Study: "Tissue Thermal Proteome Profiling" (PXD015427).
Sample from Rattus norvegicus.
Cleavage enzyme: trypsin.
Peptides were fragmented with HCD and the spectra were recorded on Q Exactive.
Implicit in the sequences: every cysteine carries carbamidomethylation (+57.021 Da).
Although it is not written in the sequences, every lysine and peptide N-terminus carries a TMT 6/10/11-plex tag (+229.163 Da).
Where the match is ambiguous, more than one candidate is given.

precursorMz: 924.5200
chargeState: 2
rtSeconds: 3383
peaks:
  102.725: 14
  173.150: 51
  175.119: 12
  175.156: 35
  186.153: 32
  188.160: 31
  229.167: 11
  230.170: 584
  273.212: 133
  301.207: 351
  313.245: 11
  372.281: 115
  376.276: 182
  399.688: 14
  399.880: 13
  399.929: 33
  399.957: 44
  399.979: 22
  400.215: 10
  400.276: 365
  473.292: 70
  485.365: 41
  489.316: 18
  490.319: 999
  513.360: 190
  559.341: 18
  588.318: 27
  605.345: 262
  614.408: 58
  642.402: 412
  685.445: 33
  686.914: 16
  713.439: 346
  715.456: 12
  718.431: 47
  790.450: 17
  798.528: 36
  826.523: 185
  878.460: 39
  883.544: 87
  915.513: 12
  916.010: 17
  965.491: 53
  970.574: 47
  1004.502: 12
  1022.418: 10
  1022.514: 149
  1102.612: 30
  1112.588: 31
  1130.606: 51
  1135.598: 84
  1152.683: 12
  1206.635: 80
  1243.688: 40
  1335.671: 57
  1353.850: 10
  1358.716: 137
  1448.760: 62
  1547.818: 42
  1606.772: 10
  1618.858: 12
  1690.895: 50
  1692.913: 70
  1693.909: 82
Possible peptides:
* AVLEALGSCLN[+0.9840]NK: 99%
Modifications: deamidation on N11
Elemental formula: C74[13C]8H140N18[15N]2O25S
Calculated mass: 1847.0228 Da
Error: +1.4 ppm
Matched intensity: 89%
Bond coverage: 12 of 12
Neutral mass: 1847.025 Da
Annotated peaks: y1 at 376.276; y2 at 490.319; y3 at 605.345; y4 at 718.431; y5 at 878.460; y6 at 965.491; y7 at 1022.514; y8 at 1135.598; y9 at 1206.635; y10 at 1335.671; y11 at 1448.760; y12 at 1547.818; b1 at 301.207; b2 at 400.276; b3 at 513.360; b4 at 642.402; b5 at 713.439; b6 at 826.523; b7 at 883.544; b8 at 970.574; b9 at 1130.606; b10 at 1243.688; b11 at 1358.716; y2-NH3 at 473.292; y3-NH3 at 588.318; y7-H2O at 1004.502; b9-H2O at 1112.588; a1 at 273.212; a2 at 372.281; a3 at 485.365; a4 at 614.408; a5 at 685.445; a6 at 798.528; a9 at 1102.612; parent-H2O++ at 915.513; parent-NH3++ at 916.010; whole tag at 230.170